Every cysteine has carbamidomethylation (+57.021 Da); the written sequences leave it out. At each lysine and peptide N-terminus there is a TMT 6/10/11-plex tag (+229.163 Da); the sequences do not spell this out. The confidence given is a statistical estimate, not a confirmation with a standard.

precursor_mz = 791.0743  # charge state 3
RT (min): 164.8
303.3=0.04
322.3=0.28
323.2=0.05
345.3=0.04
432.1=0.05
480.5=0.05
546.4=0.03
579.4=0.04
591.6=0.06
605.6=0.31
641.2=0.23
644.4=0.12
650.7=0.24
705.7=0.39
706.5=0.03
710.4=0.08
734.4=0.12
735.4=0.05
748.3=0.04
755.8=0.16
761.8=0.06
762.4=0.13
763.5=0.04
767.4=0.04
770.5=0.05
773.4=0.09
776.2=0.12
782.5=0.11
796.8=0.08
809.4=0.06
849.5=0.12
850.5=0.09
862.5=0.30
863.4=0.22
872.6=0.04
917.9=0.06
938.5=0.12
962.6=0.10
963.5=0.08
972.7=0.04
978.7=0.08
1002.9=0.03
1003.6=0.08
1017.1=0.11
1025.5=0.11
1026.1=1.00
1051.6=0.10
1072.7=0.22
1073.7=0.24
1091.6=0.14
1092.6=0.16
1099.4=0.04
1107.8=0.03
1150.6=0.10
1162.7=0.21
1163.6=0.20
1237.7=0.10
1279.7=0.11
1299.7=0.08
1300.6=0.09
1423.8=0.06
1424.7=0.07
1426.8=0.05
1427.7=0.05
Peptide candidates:
* WFNGQPIHAELSPVT[+27.9949]DFR, probability 0.70
* WFNGQPIHAELS[+27.9949]PVTDFR, probability 0.10
The doubt is over which residue is modified.
Neutral mass: 2370.201 Da
Peaks accounted for (best match): 322.3 [y2+], 605.6 [b8++], 641.2 [b9++], 650.7 [y11++], 705.7 [b10++], 734.4 [b4+], 735.4 [b4+ isotope], 755.8 [y13++], 762.4 [y6+], 763.5 [y6+ isotope], 849.5 [y7+], 850.5 [y7+ isotope], 862.5 [b5+], 962.6 [y8+], 978.7 [y17++], 1025.5 [b16++], 1072.7 [b7+], 1091.6 [y9+], 1099.4 [b17++], 1162.7 [y10+], 1299.7 [y11+]

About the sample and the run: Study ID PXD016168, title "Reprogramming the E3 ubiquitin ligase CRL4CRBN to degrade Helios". Organism of origin: Homo sapiens. Experimental condition: run type: fraction series; strain: Jurkat; material: cells; health: T-cell acute lymphoblastic leukemia cell line; time: 4 hours; tmt channels: vehicle (DMSO) x3, ALV1 1 µM, ALV2 1 µM; fraction: 23. The peptides result from digestion with trypsin. Fragmentation: CID; instrument: Orbitrap Fusion Lumos. Fragment m/z values are accurate only to about 0.5.